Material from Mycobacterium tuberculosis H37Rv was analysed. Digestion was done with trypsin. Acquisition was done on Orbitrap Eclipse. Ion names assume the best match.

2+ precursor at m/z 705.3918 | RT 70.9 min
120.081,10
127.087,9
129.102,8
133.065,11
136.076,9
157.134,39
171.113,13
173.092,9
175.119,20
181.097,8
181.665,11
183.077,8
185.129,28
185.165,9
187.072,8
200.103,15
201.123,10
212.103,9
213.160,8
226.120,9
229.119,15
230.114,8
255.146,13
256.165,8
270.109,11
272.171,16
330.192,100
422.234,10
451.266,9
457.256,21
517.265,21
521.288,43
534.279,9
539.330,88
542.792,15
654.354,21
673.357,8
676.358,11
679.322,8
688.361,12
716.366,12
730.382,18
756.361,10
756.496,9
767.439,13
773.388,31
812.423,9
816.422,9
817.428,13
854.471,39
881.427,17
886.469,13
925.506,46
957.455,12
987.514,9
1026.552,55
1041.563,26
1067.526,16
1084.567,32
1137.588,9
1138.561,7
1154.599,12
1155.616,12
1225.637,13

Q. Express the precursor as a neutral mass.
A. Neutral mass: 1408.769 Da; formula: (m/z − 1.00728) × 2.

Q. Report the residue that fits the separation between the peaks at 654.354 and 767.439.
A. The distance between the peaks is 113.085, which fits the residue mass of leucine or isoleucine (L/I), 113.084.

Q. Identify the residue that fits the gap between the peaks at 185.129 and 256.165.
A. Observed difference: 71.036. Matching residue: alanine (A). Residue mass: 71.037.

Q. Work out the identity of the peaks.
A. {"a2": 157.134, "y1": 175.119, "b2": 185.129, "y2-NH3": 255.146, "b3": 256.165, "DGP internal": 270.109, "y2": 272.171, "y5": 539.330, "y6": 654.354, "y7": 767.439, "y8": 854.471, "y9": 925.506, "y10": 1026.552, "y11-NH3": 1137.588, "y11": 1154.599, "y12": 1225.637}

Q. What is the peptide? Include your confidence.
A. ALAQTASLDGPLPR
P(correct): 99%

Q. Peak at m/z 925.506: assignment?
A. The peak at m/z 925.506 is assigned to y9, which represents the last 9 residues (ASLDGPLPR), charge 1+.

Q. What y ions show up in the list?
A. y1, y2, y5, y6, y7, y8, y9, y10, y11 and y12.

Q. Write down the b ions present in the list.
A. b2 and b3.

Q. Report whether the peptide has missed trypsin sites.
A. Missed sites: 0.